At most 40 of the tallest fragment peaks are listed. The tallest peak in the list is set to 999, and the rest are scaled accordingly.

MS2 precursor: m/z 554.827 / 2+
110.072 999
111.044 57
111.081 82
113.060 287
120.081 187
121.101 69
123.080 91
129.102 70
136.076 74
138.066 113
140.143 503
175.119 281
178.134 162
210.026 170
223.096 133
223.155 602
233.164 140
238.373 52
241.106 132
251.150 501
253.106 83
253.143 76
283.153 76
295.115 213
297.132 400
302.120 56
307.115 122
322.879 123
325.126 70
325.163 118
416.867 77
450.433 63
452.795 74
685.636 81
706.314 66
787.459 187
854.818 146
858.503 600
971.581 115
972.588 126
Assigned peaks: 110.072 is H immonium, 223.155 is a2, 858.503 is y8, 251.150 is b2, 175.119 is y1, 787.459 is y7, 972.588 is y9 13C, 971.581 is y9
Sequence: HLAGISLLER
Confidence in the match: highly likely
Other candidates: -
PTMs: none; Monoisotopic mass: 1107.6400 Da; Precursor neutral mass: 1107.639 Da

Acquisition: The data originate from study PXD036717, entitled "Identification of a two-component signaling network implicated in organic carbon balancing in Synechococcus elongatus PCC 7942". Source organism: Synechococcus elongatus PCC 7942 = FACHB-805. Recorded for this sample: strain: PCC 7942; material: cells; genotype: sucrose export strain (CscB-SPS); extract: streptavidin-enriched biotinylated proteins; comparison: ManS-APEX2 bait versus parent strain without fusion. The proteins underwent trypsin digestion. Spectra from Q Exactive. Peaks come from MaxQuant's processed lists, in which most multiply charged fragments are given as 1+.